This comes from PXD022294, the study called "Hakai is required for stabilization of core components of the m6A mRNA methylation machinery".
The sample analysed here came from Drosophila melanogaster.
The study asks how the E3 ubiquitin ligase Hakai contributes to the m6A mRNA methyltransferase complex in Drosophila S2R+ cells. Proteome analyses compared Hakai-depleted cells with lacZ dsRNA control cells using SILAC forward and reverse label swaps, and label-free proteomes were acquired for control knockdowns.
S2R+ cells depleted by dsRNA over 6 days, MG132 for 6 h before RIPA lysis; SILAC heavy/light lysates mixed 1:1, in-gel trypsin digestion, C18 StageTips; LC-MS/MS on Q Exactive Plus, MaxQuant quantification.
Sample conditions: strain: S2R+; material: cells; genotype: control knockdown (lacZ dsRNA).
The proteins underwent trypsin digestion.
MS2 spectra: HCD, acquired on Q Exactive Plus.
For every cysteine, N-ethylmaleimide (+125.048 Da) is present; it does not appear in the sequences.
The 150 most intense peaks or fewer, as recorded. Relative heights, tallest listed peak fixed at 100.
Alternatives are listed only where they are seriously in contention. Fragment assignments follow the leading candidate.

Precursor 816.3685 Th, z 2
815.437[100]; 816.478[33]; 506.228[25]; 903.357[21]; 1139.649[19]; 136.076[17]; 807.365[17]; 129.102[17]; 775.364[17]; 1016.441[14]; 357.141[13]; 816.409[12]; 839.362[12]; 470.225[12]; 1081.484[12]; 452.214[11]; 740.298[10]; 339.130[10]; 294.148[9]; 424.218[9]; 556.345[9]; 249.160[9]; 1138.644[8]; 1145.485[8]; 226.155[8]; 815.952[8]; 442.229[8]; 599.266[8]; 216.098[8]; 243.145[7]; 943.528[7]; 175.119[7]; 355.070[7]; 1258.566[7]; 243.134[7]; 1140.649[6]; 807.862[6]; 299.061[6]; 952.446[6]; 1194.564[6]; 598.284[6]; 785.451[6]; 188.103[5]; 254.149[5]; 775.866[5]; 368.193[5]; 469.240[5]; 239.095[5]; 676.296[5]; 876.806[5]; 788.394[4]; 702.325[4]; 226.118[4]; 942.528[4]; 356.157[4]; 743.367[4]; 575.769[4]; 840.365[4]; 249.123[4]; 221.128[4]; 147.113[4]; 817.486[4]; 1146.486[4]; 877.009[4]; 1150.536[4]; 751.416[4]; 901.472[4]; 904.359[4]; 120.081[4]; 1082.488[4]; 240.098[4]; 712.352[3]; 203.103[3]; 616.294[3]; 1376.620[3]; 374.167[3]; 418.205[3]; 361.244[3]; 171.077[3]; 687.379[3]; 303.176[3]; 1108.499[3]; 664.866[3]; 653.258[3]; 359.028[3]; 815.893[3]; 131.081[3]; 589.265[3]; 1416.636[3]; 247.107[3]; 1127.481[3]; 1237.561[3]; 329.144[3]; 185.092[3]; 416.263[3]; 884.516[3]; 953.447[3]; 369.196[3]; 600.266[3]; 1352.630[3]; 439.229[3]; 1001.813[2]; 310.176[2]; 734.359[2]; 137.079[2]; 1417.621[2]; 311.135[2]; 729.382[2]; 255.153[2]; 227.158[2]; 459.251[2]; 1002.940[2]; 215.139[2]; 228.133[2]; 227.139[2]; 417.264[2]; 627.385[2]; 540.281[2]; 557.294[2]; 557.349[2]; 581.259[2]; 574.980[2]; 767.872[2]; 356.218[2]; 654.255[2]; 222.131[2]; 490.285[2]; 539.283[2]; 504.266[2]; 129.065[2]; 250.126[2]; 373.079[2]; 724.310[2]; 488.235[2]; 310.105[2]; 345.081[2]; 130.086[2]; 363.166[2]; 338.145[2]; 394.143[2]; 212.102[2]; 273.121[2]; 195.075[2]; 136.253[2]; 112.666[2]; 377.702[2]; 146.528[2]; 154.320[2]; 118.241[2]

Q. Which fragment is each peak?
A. [(147.113, "y1 +K"), (294.148, "y2 +M(+15.99)"), (506.228, "y4 +PD"), (653.258, "y5 +M(+15.99)"), (740.298, "y6 +S"), (903.357, "y7 +Y"), (1016.441, "y8 +I"), (1145.485, "y9 +E"), (1258.566, "y10 +L"), (1416.636, "y12 +GT"), (216.098, "b2 +QS"), (273.121, "b3 +G"), (374.167, "b4 +T"), (616.294, "b6 +LE"), (729.382, "b7 +I"), (129.102, "y1-H2O"), (130.086, "y1-NH3"), (442.229, "y4-CH4SO"), (589.265, "y5-CH4SO"), (676.296, "y6-CH4SO"), (839.362, "y7-CH4SO"), (952.446, "y8-CH4SO"), (1081.484, "y9-CH4SO"), (1127.481, "y9-H2O"), (1194.564, "y10-CH4SO"), (356.157, "b4-H2O"), (357.141, "b4-NH3"), (469.240, "b5-H2O"), (470.225, "b5-NH3"), (598.284, "b6-H2O"), (599.266, "b6-NH3"), (712.352, "b7-NH3"), (1108.499, "b10-H2O"), (188.103, "a2"), (807.365, "p-H2O^2+"), (356.218, "int LEI"), (136.076, "imm. Y"), (137.079, "imm. Y 13C"), (600.266, "b6-NH3 13C"), (807.862, "p-H2O^2+ 13C"), (840.365, "y7-CH4SO 13C"), (904.359, "y7 13C"), (953.447, "y8-CH4SO 13C"), (1082.488, "y9-CH4SO 13C"), (1146.486, "y9 13C")]

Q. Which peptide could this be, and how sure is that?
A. QSGTLEIYSM(+15.99)PDM(+15.99)K, confident
Likely also present: TFNKPVPITADQAVK, charge 2, m/z 814.95; its peaks: b2 249.123, b3 363.166, b6 687.379, y9 942.528, y11 1138.644